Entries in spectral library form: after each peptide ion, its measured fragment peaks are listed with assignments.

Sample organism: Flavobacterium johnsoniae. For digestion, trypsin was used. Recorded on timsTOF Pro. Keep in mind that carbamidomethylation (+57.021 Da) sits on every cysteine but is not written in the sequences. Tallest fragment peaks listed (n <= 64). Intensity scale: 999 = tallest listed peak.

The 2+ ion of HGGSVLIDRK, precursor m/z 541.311
1. 1081.610 (999) = prec
2. 1067.596 (39)
3. 958.476 (19)
4. 956.514 (14)
5. 953.512 (161)
6. 944.561 (152) = y9
7. 927.532 (39) = y9-NH3
8. 887.522 (26) = y8
9. 841.515 (12)
10. 816.549 (15)
11. 816.447 (13)
12. 785.436 (11)
13. 779.406 (20) = b8
14. 774.430 (11)
15. 760.424 (30)
16. 743.436 (35)
17. 702.413 (12)
18. 699.378 (13)
19. 648.372 (13)
20. 644.411 (17) = y5
21. 619.328 (14)
22. 616.333 (13)
23. 596.319 (29)
24. 551.290 (10) = b6
25. 543.307 (84)
26. 532.796 (48) = prec-NH3²⁺
27. 532.307 (29) = prec-H2O²⁺
28. 520.799 (13)
29. 516.274 (15)
30. 478.761 (10)
31. 451.256 (12)
32. 440.736 (15)
33. 420.201 (14) = b5-H2O
34. 411.181 (18)
35. 381.222 (10)
36. 376.197 (17)
37. 355.035 (11)
38. 349.164 (12)
39. 303.212 (18) = y2
40. 301.187 (11)
Confidence: very strong, 99%